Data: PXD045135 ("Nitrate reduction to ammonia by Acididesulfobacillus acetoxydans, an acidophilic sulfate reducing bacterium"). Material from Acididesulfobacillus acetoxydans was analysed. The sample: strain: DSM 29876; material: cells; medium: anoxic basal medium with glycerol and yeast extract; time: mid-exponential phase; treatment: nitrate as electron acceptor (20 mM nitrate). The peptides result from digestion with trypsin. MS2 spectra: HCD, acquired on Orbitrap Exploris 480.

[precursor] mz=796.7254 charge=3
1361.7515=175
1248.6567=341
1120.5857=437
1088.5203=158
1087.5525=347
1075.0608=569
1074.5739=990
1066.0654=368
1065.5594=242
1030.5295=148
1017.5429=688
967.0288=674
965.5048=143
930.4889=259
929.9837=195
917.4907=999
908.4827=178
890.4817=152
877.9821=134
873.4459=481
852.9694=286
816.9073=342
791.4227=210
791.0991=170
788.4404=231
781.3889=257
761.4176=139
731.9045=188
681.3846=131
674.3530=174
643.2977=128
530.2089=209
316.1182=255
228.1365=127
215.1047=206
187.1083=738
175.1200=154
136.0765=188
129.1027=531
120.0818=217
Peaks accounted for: y13^2 (781.3889); y14^2 (816.9073); y15^2 (873.4459); y16^2 (929.9837); y17^2 (965.5048); y19^2 (1087.5525); b2 (215.1047); b5 (530.2089); b6 (643.2977); y1-18 (129.1027); a2 (187.1083); internal-DEA (316.1182); y16^2 13C (930.4889)
Proposed peptide: DVDEALLAMDSKELHLQAMMK
Probability: 0.90
Not ruled out: none
Modified residues: none | Elemental formula: C101H170N26O34S3 | Theoretical neutral mass: 2387.1535 Da | Intensity explained: 33% | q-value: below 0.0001 | Protein: DNA-directed RNA polymerase subunit beta' (rpoC, A0A8S0WLQ8) | Position in protein: 518-538 | Protein's organism: Acididesulfobacillus acetoxydans